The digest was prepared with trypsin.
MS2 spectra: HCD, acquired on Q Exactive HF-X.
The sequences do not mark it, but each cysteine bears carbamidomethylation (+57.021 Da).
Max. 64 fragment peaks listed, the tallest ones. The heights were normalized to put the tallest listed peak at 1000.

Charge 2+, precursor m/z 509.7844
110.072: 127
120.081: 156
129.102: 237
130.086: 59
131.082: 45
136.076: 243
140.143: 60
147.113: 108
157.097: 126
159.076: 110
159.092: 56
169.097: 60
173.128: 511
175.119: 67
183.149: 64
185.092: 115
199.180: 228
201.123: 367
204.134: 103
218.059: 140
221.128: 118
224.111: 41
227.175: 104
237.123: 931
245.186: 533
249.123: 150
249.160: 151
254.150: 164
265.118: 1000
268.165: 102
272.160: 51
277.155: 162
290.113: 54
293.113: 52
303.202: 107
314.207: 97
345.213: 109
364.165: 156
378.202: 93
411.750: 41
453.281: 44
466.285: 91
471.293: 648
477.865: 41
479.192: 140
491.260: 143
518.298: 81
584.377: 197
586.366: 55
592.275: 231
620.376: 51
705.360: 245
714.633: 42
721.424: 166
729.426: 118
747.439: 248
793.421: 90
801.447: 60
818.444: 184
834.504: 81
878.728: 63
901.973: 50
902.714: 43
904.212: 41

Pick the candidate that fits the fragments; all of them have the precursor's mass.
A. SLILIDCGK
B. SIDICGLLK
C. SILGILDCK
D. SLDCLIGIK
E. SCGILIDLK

Choice A (SLILIDCGK).

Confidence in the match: almost certain
Matched peaks: 147.113 y1, 204.134 y2, 364.165 y3, 479.192 y4, 592.275 y5, 705.360 y6, 818.444 y7, 201.123 b2, 314.207 b3, 129.102 y1-H2O, 130.086 y1-NH3, 173.128 a2
Probable co-eluting peptide: ASIYIPAVGK [z=2] - 159.076 b2, 272.160 b3, 303.202 y3, 471.293 y5, 584.377 y6, 747.439 y7